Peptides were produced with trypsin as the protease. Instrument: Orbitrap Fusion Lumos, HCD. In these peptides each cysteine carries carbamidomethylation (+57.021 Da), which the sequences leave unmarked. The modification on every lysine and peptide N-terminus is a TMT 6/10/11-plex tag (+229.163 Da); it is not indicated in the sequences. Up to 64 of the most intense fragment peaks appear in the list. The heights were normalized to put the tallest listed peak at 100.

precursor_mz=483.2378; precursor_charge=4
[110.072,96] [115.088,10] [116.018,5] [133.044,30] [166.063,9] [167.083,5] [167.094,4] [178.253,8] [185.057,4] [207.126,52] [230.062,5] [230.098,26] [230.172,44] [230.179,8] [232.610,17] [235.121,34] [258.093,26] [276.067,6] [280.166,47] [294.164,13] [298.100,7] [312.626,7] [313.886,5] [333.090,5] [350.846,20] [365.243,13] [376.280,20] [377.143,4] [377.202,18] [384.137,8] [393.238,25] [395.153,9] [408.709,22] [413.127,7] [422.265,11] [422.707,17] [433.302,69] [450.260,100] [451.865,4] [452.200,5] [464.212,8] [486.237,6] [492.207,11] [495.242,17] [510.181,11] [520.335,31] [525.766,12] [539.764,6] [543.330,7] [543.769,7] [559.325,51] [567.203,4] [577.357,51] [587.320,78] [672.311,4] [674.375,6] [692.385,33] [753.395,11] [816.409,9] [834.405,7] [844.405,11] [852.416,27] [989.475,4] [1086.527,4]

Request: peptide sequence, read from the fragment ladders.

The precursor at m/z 483.2378 with charge 4+ has a neutral mass of 1928.922 Da.

Series: y; read from: C-terminus; start: water plus a proton (19.018):
y1 376.280: +357.262 = K(+229.16)
y2 433.302: +57.022 = G
y3 520.335: +87.033 = S
y4 577.357: +57.022 = G
y5 692.385: +115.028 = D
y6 852.416: +160.031 = C(+57.02)
y7 989.475: +137.059 = H
y8 1086.527: +97.052 = P
The whole peptide (MH+) lies 843.40 above the last y ion, matching unidentified residues

b series, read from the N-terminus, beginning at a proton (1.007):
b1 393.238: +392.231 = Y with the terminal +229.16
b2 450.260: +57.022 = G
b3 587.320: +137.060 = H
b5 844.405: +257.085 = a gap consistent with C(+57.02) + P, or E + Q

What the steps support is YGH(257.085 Da)PHCDGSGK; they leave the rest open.

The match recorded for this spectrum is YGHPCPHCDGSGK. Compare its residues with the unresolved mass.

The gap of 257.085 is PC(cam), calculated 257.083.
Calculated mass 1928.903 Da; observed 1928.922 Da.

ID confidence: 0.99
Annotation:
  450.260 b2
  110.072 immonium H
  587.320 b3
  433.302 y2
  207.126 HP-CO internal
  577.357 y4
  559.325 a3
  230.172 intact tag
  235.121 HP internal
  692.385 y5
  520.335 y3
  133.044 immonium C(cam)
  852.416 y6
  230.098 PC-CO internal
  258.093 PC internal
  393.238 b1
  376.280 y1
  495.242 y7²⁺
  422.707 b5²⁺
  365.243 a1
  294.164 b3²⁺
  844.405 b5
  492.207 HPCP internal
  510.181 PHCD internal
  422.265 a2
  816.409 a5
  395.153 HPC internal
  543.769 y8²⁺
  834.405 y6-H2O
  298.100 HC internal
  413.127 HCD internal
  276.067 CD internal
  539.764 b7²⁺
  674.375 y5-H2O
  486.237 y7-H2O²⁺
  452.200 b9³⁺ iso1
  333.090 CDG internal
  567.203 PHCDG internal
  451.865 b9³⁺
  1086.527 y8
  672.311 y10²⁺
  989.475 y7